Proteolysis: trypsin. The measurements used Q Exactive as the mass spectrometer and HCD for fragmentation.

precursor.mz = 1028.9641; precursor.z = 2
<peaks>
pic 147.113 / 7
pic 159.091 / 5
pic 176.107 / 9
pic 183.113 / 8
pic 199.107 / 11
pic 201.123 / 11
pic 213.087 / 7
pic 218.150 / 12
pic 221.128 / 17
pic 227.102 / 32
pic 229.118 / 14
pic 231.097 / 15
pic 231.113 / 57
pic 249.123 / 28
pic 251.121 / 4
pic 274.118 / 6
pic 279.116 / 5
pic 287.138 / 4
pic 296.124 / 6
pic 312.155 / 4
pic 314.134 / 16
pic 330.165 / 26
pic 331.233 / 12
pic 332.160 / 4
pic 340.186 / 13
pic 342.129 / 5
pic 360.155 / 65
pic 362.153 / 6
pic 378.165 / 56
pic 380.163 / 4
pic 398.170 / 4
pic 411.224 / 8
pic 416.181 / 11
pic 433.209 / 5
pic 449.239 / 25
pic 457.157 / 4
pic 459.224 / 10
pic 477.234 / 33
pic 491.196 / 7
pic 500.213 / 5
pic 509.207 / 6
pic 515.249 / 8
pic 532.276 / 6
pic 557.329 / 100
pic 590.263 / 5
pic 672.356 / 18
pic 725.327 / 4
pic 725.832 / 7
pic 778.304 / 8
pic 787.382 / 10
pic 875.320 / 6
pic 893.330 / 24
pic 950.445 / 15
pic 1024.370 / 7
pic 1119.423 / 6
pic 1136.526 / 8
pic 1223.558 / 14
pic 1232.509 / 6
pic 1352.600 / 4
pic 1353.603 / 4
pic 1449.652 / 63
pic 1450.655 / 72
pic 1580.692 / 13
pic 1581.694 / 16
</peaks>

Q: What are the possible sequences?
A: FTEVMPESWYDDPEIAK
ID confidence: very strong, 99%
Lower-ranked matches: none in contention

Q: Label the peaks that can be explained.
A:
147.113  y1 +K
218.150  y2 +A
331.233  y3 +I
557.329  y5 +PE
672.356  y6 +D
787.382  y7 +D
950.445  y8 +Y
1136.526  y9 +W
1223.558  y10 +S
1352.600  y11 +E
1449.652  y12 +P
725.327  y12 2+
1580.692  y13 +M
249.123  b2 +FT
378.165  b3 +E
477.234  b4 +V
201.123  y2-NH3
231.113  b2-H2O
360.155  b3-H2O
459.224  b4-H2O
590.263  b5-H2O
221.128  a2
449.239  a4
199.107  int. PE-CO
213.087  int. DP
227.102  int. PE
229.118  int. EV
231.097  int. TE
274.118  int. SW
296.124  int. PES-H2O
312.155  int. TEV-H2O
314.134  int. PES
330.165  int. TEV
340.186  int. PEI
342.129  int. DPE
411.224  int. PEIA
457.157  int. DDPE
500.213  int. PESW
778.304  int. PESWYD
159.091  immonium W
725.832  y12 2+ isotope
1353.603  y11 isotope
1450.655  y12 isotope
1581.694  y13 isotope

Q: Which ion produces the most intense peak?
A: The m/z 557.329 peak is y5, meaning the last 5 residues (PEIAK), charge 1+.

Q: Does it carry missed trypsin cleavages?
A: The peptide contains none.

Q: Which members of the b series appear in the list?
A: b2, b3 and b4.